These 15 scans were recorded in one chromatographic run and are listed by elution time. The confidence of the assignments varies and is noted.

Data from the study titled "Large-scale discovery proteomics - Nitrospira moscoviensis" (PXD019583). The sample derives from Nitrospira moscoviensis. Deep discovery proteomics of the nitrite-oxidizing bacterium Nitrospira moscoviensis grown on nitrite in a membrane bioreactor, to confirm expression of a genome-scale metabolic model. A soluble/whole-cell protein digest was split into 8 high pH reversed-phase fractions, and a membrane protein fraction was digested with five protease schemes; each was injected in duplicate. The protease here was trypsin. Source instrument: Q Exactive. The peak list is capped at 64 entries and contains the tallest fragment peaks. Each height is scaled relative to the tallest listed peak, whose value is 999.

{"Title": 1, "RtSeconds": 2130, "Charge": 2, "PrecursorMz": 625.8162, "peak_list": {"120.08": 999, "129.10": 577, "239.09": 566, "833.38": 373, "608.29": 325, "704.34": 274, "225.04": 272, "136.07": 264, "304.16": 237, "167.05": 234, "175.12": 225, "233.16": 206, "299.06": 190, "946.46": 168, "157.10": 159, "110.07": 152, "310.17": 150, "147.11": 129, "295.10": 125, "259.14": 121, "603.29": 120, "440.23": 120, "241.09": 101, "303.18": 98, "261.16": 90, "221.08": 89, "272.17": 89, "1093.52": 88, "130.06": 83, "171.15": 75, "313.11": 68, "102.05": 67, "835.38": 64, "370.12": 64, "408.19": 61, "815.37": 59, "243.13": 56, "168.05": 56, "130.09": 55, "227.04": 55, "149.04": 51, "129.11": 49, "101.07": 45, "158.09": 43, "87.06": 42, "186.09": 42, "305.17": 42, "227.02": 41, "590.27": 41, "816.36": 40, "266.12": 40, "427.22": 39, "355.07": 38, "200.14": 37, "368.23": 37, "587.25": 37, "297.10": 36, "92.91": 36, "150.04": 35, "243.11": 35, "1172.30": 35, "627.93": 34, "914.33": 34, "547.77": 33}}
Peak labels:
* 175.12 = y1 +R
* 303.18 = y2 +Q
* 440.23 = y3 +H
* 603.29 = y4 +Y
* 704.34 = y5 +T
* 833.38 = y6 +E
* 946.46 = y7 +L
* 1093.52 = y8 +F
* 157.10 = b2 +GV
* 304.16 = b3 +F
* 158.09 = y1-NH3
* 815.37 = y6-H2O
* 816.36 = y6-NH3
* 408.19 = y6-H2O^2
* 129.10 = a2
* 233.16 = internal FL-CO
* 243.13 = internal LE
* 261.16 = internal FL
* 266.12 = internal HQ
* 101.07 = imm. Q
* 102.05 = imm. E
* 110.07 = imm. H
* 120.08 = imm. F
* 136.07 = imm. Y
Proposed sequence: GVFLETYHQR via the M+1 peak
ID confidence: 99%

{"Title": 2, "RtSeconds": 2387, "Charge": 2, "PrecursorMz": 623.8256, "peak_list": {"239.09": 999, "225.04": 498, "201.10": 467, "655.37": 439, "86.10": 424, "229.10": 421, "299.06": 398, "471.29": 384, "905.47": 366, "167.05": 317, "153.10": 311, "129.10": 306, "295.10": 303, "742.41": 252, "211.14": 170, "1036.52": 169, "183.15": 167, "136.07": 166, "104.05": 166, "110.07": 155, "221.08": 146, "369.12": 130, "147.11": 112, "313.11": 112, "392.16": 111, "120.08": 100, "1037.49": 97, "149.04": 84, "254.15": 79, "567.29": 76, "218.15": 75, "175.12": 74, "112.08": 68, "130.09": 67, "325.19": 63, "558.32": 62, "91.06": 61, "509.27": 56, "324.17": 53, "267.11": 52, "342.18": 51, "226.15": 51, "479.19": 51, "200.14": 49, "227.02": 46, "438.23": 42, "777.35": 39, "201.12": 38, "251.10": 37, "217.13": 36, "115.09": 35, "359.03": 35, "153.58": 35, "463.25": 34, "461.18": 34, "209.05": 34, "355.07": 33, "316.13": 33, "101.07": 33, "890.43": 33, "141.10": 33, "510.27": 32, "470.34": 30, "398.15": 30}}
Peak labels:
* 147.11 = y1 +K
* 218.15 = y2 +A
* 471.29 = y4 +PK(+27.99)
* 558.32 = y5 +S
* 655.37 = y6 +P
* 742.41 = y7 +S
* 905.47 = y8 +Y
* 1036.52 = y9 +M
* 567.29 = y10^2 +P
* 211.14 = b2 +IP
* 342.18 = b3 +M
* 129.10 = y1-H2O
* 130.09 = y1-NH3
* 200.14 = y2-H2O
* 201.12 = y2-NH3
* 324.17 = b3-H2O
* 183.15 = a2
* 325.19 = internal PK(+27.99)A
* 392.16 = internal PMY
* 438.23 = internal PSPK(+27.99)
* 479.19 = internal PMYS
* 509.27 = internal PSPK(+27.99)A
* 86.10 = imm. L/I
* 104.05 = imm. M
* 136.07 = imm. Y
Proposed sequence: IPMYSPSPK(+27.99)AK
ID confidence: 90%

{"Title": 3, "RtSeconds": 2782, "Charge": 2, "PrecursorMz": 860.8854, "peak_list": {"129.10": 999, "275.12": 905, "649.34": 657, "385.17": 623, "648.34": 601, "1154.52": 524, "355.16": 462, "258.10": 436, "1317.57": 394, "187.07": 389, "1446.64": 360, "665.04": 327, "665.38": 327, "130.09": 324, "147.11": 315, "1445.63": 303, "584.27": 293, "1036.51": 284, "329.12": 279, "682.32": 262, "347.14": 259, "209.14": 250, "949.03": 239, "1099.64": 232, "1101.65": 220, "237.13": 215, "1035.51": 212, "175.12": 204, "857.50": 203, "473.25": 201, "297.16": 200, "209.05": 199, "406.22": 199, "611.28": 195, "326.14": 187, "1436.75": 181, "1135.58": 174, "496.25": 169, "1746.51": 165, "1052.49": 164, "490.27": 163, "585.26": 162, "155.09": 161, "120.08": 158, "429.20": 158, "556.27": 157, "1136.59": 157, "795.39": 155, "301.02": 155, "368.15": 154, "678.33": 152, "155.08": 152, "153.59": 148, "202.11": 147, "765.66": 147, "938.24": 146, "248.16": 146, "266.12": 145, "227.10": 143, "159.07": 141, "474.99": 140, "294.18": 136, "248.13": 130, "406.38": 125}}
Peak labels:
* 175.12 = y1 +R
* 490.27 = y4 +PAF
* 678.33 = y6 +GM
* 1154.52 = y10
* 1317.57 = y11 +Y
* 1445.63 = y12 +Q
* 275.12 = b2 +HH
* 473.25 = y4-NH3
* 385.17 = b3-H2O
* 120.08 = imm. F
* 1446.64 = y12 13C
Proposed sequence: HHQYPSYEGMPAFR via the M+1 peak
ID confidence: 90%

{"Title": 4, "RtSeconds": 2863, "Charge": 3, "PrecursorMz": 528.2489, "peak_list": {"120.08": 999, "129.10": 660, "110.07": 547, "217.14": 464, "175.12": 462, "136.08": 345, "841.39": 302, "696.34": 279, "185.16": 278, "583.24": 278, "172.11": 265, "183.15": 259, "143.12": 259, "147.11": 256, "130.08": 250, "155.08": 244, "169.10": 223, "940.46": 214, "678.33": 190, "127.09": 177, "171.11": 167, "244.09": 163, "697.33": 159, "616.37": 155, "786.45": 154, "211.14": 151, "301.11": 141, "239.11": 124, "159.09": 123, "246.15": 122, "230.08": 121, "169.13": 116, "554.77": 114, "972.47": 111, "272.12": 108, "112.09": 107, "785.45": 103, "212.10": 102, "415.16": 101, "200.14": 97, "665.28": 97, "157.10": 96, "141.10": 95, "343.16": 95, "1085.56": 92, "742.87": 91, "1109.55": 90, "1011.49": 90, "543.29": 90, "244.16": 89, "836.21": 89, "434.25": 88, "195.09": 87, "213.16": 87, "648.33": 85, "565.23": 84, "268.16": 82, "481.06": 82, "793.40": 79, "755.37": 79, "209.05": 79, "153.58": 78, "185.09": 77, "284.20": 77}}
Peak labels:
* 175.12 = y1 +R
* 434.25 = y3 +MK
* 678.33 = y5 +ED
* 841.39 = y6 +Y
* 940.46 = y7 +V
* 1011.49 = y8 +A
* 554.77 = y9^2 +P
* 217.14 = a2
* 112.09 = imm. R-NH3
* 136.08 = imm. Y
Proposed sequence: MLDNPAVYEDMKR via the M+1 peak
ID confidence: 99%

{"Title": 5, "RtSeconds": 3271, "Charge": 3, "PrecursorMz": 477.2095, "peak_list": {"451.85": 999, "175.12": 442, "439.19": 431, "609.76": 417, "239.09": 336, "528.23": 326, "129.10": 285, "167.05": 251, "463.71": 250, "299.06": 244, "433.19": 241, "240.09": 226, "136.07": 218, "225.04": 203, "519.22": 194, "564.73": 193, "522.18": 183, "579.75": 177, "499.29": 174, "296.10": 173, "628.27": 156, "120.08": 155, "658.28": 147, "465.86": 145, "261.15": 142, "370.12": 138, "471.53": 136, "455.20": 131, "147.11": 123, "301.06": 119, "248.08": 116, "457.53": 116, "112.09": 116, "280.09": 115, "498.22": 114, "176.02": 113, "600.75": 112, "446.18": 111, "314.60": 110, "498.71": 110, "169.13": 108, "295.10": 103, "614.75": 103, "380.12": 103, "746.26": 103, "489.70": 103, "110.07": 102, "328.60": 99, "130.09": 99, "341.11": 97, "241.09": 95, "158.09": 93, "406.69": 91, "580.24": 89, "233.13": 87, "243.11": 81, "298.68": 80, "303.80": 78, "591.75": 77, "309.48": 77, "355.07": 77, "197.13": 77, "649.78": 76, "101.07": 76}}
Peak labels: -
Proposed sequence: not identified

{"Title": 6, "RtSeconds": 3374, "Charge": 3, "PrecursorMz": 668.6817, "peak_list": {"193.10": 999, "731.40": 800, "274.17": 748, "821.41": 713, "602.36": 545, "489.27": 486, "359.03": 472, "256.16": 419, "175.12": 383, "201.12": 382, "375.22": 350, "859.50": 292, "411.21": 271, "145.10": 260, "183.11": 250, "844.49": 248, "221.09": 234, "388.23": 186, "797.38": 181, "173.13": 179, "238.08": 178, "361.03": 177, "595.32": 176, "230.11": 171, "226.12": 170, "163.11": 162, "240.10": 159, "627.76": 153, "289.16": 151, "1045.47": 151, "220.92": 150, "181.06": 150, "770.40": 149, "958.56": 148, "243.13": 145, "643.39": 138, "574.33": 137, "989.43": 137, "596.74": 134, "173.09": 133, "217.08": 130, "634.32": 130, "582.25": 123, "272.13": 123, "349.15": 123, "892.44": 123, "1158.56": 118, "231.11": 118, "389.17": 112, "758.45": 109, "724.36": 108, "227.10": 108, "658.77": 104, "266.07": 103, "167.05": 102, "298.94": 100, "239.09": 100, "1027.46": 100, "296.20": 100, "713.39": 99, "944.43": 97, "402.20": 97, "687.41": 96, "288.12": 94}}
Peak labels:
* 175.12 = y1 +R
* 289.16 = y2 +N
* 388.23 = y3 +V
* 489.27 = y4 +T
* 602.36 = y5 +L
* 731.40 = y6 +E
* 844.49 = y7 +I
* 173.09 = b2 +AT
* 288.12 = b3 +D
* 389.17 = b4 +T
* 1045.47 = b10
* 1158.56 = b11 +L
* 272.13 = y2-NH3
* 713.39 = y6-H2O
* 724.36 = b7-H2O
* 1027.46 = b10-H2O
* 145.10 = a2
Proposed sequence: ATDTPQKTDSLIELTVNR via the M+2 peak
ID confidence: 99%

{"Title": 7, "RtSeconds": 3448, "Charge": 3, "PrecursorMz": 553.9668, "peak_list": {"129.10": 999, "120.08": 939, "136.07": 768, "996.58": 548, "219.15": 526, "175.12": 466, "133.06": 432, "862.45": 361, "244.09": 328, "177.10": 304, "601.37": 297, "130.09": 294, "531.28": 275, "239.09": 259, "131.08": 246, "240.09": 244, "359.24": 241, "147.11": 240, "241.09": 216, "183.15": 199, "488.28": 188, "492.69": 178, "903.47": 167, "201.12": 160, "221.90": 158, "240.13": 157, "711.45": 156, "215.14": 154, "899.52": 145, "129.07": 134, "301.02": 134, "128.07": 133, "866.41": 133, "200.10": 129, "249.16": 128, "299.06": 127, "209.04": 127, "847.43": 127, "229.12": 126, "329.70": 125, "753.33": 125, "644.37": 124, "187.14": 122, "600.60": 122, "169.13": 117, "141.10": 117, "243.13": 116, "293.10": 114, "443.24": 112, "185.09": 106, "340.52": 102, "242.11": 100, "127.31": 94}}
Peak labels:
* 175.12 = y1 +R
* 359.24 = y3 +AL
* 488.28 = y4 +E
* 601.37 = y5 +I
* 899.52 = y8 +AQV
* 996.58 = y9 +P
* 244.09 = b2 +DQ
* 136.07 = imm. Y
Proposed sequence: DQYQKPAQVIEALR via the M+1 peak
ID confidence: 99%

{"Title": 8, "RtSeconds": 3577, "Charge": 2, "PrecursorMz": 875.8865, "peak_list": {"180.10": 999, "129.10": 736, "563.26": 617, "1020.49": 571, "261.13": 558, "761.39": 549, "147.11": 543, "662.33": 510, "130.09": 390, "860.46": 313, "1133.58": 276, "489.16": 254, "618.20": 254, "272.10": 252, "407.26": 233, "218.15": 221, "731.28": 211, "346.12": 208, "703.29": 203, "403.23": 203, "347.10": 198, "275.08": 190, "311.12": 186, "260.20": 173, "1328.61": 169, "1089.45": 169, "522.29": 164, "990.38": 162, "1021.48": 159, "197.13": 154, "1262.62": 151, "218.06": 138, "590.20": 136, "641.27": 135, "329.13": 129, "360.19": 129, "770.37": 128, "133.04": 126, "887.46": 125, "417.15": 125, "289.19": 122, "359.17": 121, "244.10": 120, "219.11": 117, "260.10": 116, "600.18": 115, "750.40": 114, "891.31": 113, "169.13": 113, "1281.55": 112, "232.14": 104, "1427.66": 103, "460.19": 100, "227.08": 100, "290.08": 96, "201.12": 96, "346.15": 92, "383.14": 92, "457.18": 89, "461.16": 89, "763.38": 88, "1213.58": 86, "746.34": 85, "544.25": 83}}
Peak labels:
* 147.11 = y1 +K
* 218.15 = y2 +A
* 289.19 = y3 +A
* 403.23 = y4 +N
* 563.26 = y5 +C(+57.02)
* 662.33 = y6 +V
* 761.39 = y7 +V
* 860.46 = y8 +V
* 1020.49 = y9 +C(+57.02)
* 1133.58 = y10 +L
* 1262.62 = y11 +E
* 272.10 = b2 +C(+39.99)K
* 329.13 = b3 +G
* 489.16 = b4 +C(+57.02)
* 618.20 = b5 +E
* 731.28 = b6 +L
* 891.31 = b7 +C(+57.02)
* 990.38 = b8 +V
* 1089.45 = b9 +V
* 129.10 = y1-H2O
* 130.09 = y1-NH3
* 201.12 = y2-NH3
* 311.12 = b3-H2O
* 600.18 = b5-H2O
* 461.16 = a4
* 590.20 = a5
* 703.29 = a6
* 218.06 = internal GC(+57.02)
* 260.10 = internal C(+57.02)V
* 275.08 = internal C(+57.02)N
* 290.08 = internal C(+57.02)E
* 346.12 = internal C(+57.02)NA
* 346.15 = internal KGC(+57.02)
* 347.10 = internal GC(+57.02)E
* 359.17 = internal C(+57.02)VV
* 417.15 = internal C(+57.02)NAA
* 133.04 = imm. C(cam)
Proposed sequence: C(+39.99)KGC(+57.02)ELC(+57.02)VVVC(+57.02)NAAK
ID confidence: 75%

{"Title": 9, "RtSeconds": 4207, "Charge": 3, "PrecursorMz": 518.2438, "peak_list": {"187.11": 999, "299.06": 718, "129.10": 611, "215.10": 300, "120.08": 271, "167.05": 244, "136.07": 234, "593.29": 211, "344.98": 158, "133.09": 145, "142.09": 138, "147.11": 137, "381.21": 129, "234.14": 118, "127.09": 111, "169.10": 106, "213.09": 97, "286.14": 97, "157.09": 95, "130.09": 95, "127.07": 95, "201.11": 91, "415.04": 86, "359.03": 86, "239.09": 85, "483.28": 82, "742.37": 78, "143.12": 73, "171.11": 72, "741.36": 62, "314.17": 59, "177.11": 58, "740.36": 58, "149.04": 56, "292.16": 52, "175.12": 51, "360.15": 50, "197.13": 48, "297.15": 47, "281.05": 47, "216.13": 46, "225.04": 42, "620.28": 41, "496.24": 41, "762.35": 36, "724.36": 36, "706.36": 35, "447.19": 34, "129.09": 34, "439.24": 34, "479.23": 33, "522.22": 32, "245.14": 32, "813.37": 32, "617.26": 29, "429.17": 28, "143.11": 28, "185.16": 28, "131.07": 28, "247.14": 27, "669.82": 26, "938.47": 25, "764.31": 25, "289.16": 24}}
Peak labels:
* 147.11 = y1 +K
* 234.14 = y2 +S
* 381.21 = y3 +F
* 496.24 = y4 +D
* 593.29 = y5 +P
* 297.15 = y5^2
* 740.36 = y6 +F
* 620.28 = y10^2
* 669.82 = y11^2 +V
* 215.10 = b2 +DV
* 314.17 = b3 +V
* 522.22 = b5 +AD(+21.98)
* 813.37 = b7 +YK
* 129.10 = y1-H2O
* 130.09 = y1-NH3
* 216.13 = y2-H2O
* 187.11 = a2
* 143.12 = internal VA-CO
* 171.11 = internal VA
* 213.09 = internal PD
* 292.16 = internal YK
* 360.15 = internal FPD
* 429.17 = internal D(+21.98)YK
* 439.24 = internal YKF
* 447.19 = internal PDFS
* 120.08 = imm. F
* 136.07 = imm. Y
Proposed sequence: DVVADYKFPDFSK with a sodium ion in place of a proton (+21.982 Da) (unlocalised)
ID confidence: 90%

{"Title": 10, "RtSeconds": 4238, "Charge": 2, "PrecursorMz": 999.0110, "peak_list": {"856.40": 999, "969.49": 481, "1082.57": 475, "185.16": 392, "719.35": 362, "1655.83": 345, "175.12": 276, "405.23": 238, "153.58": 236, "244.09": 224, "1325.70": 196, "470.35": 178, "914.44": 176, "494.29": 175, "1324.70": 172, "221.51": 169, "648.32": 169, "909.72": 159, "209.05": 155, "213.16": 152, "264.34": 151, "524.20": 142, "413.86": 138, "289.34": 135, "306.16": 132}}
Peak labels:
* 175.12 = y1 +R
* 306.16 = y2 +M
* 405.23 = y3 +V
* 648.32 = y5 +QD
* 719.35 = y6 +A
* 856.40 = y7 +H
* 969.49 = y8 +I
* 1082.57 = y9 +L
* 1324.70 = y11 +LE
* 1655.83 = y14 +DSE
* 213.16 = b2 +VI
* 914.44 = b8
* 185.16 = a2
* 244.09 = internal QD
* 1325.70 = y11 13C
Proposed sequence: VIQDSELELIHAQDVMR via the M+1 peak
ID confidence: 99%

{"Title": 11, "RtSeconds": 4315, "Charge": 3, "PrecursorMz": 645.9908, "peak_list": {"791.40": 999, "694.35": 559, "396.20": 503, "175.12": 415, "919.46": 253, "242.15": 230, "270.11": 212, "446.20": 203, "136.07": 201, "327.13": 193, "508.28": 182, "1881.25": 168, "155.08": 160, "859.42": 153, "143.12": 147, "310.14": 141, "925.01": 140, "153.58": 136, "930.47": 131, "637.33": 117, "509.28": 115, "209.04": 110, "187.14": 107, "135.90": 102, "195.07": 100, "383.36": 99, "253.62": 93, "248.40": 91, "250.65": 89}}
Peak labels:
* 175.12 = y1 +R
* 508.28 = y4 +GYI
* 637.33 = y5 +E
* 694.35 = y6 +G
* 791.40 = y7 +P
* 396.20 = y7^2
* 919.46 = y9 +GA
* 242.15 = b3 +AGI
* 155.08 = internal PG
* 270.11 = internal PGN(+0.98)
* 327.13 = internal PGN(+0.98)G
* 136.07 = imm. Y
Proposed sequence: AGIVTTPGN(+0.98)GFGAPGEGYIR via the M+1 peak
ID confidence: 85%

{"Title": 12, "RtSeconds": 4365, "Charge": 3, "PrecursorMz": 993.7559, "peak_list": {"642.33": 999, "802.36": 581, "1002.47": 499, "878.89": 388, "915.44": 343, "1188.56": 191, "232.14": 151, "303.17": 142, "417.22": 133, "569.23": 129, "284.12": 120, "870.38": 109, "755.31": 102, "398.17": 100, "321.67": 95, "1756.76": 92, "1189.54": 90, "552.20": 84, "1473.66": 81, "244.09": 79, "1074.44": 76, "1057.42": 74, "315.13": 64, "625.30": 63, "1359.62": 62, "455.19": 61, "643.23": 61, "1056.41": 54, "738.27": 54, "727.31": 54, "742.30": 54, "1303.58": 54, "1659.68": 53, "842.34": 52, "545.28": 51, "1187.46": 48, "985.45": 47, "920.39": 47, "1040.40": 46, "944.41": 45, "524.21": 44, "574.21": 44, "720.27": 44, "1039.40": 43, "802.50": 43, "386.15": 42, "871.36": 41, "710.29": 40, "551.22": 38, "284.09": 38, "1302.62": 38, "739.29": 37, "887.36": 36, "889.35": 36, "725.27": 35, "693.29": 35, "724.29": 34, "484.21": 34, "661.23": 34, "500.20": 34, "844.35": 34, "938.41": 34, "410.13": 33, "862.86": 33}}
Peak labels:
* 232.14 = y2 +GR
* 303.17 = y3 +A
* 417.22 = y4 +N
* 545.28 = y5 +Q
* 642.33 = y6 +P
* 321.67 = y6^2
* 802.36 = y7 +C(+57.02)
* 915.44 = y8 +L
* 1002.47 = y9 +S
* 1188.56 = y10 +W
* 1302.62 = y11 +N
* 1359.62 = y12 +G
* 1473.66 = y13 +N
* 1756.76 = y16 +PGE
* 878.89 = y16^2
* 574.21 = b6
* 661.23 = b7 +S
* 1074.44 = b11
* 625.30 = y6-NH3
* 985.45 = y9-NH3
* 870.38 = y16-NH3^2
* 284.09 = b3-NH3
* 643.23 = b7-H2O
* 742.30 = b8-H2O
* 1056.41 = b11-H2O
* 1057.42 = b11-NH3
* 244.09 = internal DQ
* 284.12 = internal PGE
* 315.13 = internal DQA
* 386.15 = internal C(+57.02)PQ
* 398.17 = internal PGEN
* 455.19 = internal PGENG
* 569.23 = internal PGENGN
Proposed sequence: NADGSESVDQAM(+15.99)PGENGNWSLC(+57.02)PQNAGR via the M+2 peak
ID confidence: 90%

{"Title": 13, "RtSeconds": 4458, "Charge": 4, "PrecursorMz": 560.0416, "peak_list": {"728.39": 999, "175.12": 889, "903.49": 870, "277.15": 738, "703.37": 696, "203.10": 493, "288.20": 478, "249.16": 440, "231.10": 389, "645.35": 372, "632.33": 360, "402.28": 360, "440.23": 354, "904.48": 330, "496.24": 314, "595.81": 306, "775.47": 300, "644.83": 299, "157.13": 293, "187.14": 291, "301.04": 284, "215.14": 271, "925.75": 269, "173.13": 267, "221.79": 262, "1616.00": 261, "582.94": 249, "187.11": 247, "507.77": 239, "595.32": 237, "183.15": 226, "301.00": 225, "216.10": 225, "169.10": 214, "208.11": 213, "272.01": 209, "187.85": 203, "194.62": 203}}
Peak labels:
* 175.12 = y1 +R
* 402.28 = y3 +VK
* 632.33 = y5 +DD
* 703.37 = y6 +A
* 903.49 = y8 +SL
* 595.32 = y11^2 +SAQ
* 644.83 = y12^2 +V
* 231.10 = b2 +TE
* 507.77 = y9-NH3^2
* 203.10 = a2
Proposed sequence: TESTLSNTLVSAQSLADDVKR via the M+2 peak
ID confidence: 90%

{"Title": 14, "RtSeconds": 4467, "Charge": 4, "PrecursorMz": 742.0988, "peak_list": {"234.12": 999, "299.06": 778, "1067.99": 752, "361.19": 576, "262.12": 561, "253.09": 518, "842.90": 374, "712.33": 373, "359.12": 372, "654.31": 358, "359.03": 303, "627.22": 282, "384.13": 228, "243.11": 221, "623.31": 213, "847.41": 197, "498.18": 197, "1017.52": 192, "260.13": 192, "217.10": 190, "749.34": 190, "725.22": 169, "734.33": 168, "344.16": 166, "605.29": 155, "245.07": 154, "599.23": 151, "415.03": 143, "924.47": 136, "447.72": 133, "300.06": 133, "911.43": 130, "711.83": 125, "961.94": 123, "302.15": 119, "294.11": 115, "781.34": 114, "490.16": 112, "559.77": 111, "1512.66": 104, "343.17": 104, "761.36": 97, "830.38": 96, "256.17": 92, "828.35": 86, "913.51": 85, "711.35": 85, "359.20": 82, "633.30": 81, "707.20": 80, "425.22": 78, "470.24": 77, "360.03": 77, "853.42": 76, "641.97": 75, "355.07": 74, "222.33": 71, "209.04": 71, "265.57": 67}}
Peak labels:
* 623.31 = y5
* 447.72 = y7^2 +RD
* 654.31 = y11^2
* 711.83 = y12^2 +D
* 761.36 = y13^2 +V
* 842.90 = y14^2 +Y
* 911.43 = y15^2 +H
* 961.94 = y16^2 +T
* 1067.99 = y18^2 +PD
* 712.33 = y18^3
* 262.12 = b2 +NF
* 361.19 = b3 +V
* 781.34 = b21^3
* 830.38 = b22^3 +F
* 605.29 = y5-H2O
* 343.17 = b3-H2O
* 344.16 = b3-NH3
* 234.12 = a2
* 243.11 = internal NQ
* 256.17 = internal VVG
Proposed sequence: NFVVGANQPDTHYVDANLDRDFSVDR via the M+1 peak
ID confidence: 90%

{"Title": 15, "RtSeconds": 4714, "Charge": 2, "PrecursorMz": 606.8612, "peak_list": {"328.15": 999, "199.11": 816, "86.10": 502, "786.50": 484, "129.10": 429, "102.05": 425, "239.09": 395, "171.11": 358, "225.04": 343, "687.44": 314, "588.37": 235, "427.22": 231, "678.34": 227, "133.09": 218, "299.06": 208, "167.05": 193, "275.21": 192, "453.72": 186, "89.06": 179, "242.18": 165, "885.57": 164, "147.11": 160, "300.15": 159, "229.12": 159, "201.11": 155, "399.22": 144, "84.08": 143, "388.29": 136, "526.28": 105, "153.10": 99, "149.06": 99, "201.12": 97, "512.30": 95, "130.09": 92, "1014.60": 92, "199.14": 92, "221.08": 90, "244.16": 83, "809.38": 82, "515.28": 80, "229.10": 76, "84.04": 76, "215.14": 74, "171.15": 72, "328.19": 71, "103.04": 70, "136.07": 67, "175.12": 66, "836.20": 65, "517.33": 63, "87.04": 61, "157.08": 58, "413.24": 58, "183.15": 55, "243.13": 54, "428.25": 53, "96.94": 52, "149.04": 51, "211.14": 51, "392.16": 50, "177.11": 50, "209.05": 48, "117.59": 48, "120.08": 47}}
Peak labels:
* 147.11 = y1 +K
* 275.21 = y2 +K
* 388.29 = y3 +L
* 517.33 = y4 +E
* 588.37 = y5 +A
* 687.44 = y6 +V
* 786.50 = y7 +V
* 885.57 = y8 +V
* 1014.60 = y9 +E
* 199.11 = b2 +(+27.99)-AV
* 328.15 = b3 +E
* 427.22 = b4 +V
* 526.28 = b5 +V
* 129.10 = y1-H2O
* 130.09 = y1-NH3
* 171.11 = a2
* 300.15 = a3
* 399.22 = a4
* 171.15 = internal VV-CO
* 199.14 = internal VV
* 201.12 = internal VE-CO
* 215.14 = internal EL-CO
* 229.12 = internal VE
* 242.18 = internal LK
* 243.13 = internal EL
* 328.19 = internal VEV
* 413.24 = internal VAEL
* 84.04 = imm. E-H2O
* 84.08 = imm. K-NH3
* 86.10 = imm. L/I
* 102.05 = imm. E
Proposed sequence: (+27.99)-AVEVVVAELKK
ID confidence: 85%